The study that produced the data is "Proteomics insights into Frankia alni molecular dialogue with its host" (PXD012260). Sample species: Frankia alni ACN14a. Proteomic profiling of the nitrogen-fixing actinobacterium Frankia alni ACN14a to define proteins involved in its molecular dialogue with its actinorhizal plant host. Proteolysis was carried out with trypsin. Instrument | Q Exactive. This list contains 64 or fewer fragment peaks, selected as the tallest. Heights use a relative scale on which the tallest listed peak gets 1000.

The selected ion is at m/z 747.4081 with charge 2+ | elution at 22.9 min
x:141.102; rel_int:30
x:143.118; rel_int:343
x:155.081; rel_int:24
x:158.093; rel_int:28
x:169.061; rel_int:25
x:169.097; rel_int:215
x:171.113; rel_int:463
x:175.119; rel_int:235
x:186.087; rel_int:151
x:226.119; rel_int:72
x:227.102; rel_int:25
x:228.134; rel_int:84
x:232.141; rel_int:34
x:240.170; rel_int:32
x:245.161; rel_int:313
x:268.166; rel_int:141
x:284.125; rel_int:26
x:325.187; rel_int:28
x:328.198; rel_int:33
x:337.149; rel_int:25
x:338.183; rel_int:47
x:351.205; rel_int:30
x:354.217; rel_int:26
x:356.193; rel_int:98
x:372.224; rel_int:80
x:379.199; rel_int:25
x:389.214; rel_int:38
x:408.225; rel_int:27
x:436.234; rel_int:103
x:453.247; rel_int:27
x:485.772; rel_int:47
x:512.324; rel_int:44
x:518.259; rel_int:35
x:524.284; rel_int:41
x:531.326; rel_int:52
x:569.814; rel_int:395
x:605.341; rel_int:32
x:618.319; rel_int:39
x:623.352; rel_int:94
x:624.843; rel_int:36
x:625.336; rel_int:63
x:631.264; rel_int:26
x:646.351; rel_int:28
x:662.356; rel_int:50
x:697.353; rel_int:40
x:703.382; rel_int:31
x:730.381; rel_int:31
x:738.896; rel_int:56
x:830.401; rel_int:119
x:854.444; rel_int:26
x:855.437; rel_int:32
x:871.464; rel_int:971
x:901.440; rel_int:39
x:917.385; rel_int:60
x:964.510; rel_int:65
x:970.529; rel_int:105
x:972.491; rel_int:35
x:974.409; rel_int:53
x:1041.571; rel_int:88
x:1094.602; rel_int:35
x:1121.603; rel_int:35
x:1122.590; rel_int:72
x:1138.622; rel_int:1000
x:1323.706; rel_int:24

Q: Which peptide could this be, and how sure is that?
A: GLGQPAVPQKEVDR
Confidence: 99%
Could also be: none in contention

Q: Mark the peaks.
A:
- int(PA-CO), 141.10
- a2, 143.12
- y1-NH3, 158.09
- int(PA), 169.10
- b2, 171.11
- y1, 175.12
- int(GQ), 186.09
- int(QP), 226.12
- b3, 228.13
- int(PAV), 268.17
- int(VPQ), 325.19
- a4, 328.20
- b4-H2O, 338.18
- b4, 356.19
- y3, 389.21
- y7++, 436.23
- b5, 453.25
- y8++, 485.77
- y4, 518.26
- b6, 524.28
- y10++, 569.81
- b7-H2O, 605.34
- b7, 623.35
- y11-H2O++, 624.84
- y11-NH3++, 625.34
- y5, 646.35
- y12++, 662.36
- int(PQKEVD), 697.35
- b8-NH3, 703.38
- p-NH3++, 738.90
- y7-NH3, 854.44
- y7, 871.46
- y8, 970.53
- y9, 1041.57
- y10-NH3, 1121.60
- y10, 1138.62
- y12, 1323.71
Another precursor seems to contribute: RGC(cam)AADTGQGPEAAAPDATVDGR, 3+, precursor 748.34. Ions: y2 232.14, y6 618.32, b6 631.26, y8 830.40, y9 901.44, b9 917.39, b10 974.41